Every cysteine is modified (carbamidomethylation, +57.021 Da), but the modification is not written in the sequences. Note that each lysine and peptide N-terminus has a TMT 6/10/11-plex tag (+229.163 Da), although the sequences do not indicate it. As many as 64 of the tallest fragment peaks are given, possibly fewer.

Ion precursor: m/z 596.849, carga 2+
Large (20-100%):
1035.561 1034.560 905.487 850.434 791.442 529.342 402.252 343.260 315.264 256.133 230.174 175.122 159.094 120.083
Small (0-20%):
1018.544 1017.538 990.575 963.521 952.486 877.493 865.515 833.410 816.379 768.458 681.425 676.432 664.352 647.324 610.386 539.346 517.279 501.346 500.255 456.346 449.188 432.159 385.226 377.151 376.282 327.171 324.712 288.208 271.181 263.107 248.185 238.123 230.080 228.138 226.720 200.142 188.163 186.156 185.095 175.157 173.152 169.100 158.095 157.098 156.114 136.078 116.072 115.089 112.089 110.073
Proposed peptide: IWFDNLR, 99%
PTMs: only the fixed ones | Chemical formula: C54[13C]4H86N13[15N]O13 | Theoretical neutral mass: 1191.6603 Da | Share of listed intensity explained: 65% | Bond coverage: 6 of 6 | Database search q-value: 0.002 | Stretches of unproven order: none
Explained peaks:
| m/z | ion |
|---|---|
| 175.122 | y1 +R |
| 288.208 | y2 +L |
| 402.252 | y3 +N |
| 517.279 | y4 +D |
| 664.352 | y5 +F |
| 850.434 | y6 +W |
| 343.260 | b1 +I |
| 529.342 | b2 +W |
| 791.442 | b4 +FD |
| 905.487 | b5 +N |
| 158.095 | y1-17 |
| 271.181 | y2-17 |
| 385.226 | y3-17 |
| 500.255 | y4-17 |
| 647.324 | y5-17 |
| 833.410 | y6-17 |
| 315.264 | a1 |
| 501.346 | a2 |
| 877.493 | a5 |
| 200.142 | internal NL-28 |
| 228.138 | internal NL |
| 230.080 | internal DN |
| 263.107 | internal FD |
| 377.151 | internal FDN |
| 449.188 | internal WFD |
| 112.089 | imm(R-17) |
| 120.083 | imm(F) |
| 159.094 | imm(W) |
| 230.174 | cleaved tag |

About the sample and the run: Taxonomy: Arabidopsis thaliana. Recorded for this sample: material: whole seedlings. Protease for the digest: trypsin. Tandem mass spectra were obtained on Q Exactive by means of HCD fragmentation.